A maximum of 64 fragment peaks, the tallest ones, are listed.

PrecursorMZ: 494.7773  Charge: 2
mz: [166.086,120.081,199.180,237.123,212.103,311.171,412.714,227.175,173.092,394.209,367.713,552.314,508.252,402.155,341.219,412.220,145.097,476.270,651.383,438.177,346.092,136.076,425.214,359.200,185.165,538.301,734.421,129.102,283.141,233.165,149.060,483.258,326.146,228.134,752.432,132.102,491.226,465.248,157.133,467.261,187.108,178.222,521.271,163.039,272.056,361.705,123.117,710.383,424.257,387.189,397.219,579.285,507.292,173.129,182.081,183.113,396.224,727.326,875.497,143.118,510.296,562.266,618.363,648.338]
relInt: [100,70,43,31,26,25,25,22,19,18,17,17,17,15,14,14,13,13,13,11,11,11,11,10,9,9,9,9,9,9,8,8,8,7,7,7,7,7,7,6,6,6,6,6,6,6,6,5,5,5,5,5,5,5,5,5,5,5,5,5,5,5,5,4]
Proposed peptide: IINPNVTAF (firm)
Modifications: none; Error: +1.1 ppm; Bond coverage: 6 of 8; From protein: Adenylosuccinate synthetase isozyme 2 (ADSS2, P30520); Protein positions: 86-94; Measured neutral mass: 987.540 Da; Residues whose order the peaks leave open: P4-N5
Assigned peaks: 166.09 y1; 237.12 y2; 648.34 y6; 227.18 b2; 341.22 b3; 552.31 b5; 651.38 b6; 752.43 b7; 734.42 b7-H2O; 199.18 a2; 145.10 internal TA-CO; 173.09 internal TA; 212.10 internal NP; 228.13 internal IN; 311.17 internal PNV; 326.15 internal NPN; 412.22 internal PNVT; 425.21 internal NPNV; 483.26 internal PNVTA; 120.08 imm F

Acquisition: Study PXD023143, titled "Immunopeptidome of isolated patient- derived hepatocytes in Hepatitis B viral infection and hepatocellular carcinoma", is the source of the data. The sample was obtained from Homo sapiens. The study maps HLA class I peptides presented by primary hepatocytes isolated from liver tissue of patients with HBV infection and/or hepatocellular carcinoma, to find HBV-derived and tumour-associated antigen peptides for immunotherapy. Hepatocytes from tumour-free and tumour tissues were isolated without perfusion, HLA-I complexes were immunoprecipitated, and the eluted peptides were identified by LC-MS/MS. Experimental condition: extract: HLA-I bound peptides (immunoprecipitation). The peptides went into the measurement without being digested by a protease. Mass spectrometer Orbitrap Fusion Lumos, fragmentation HCD.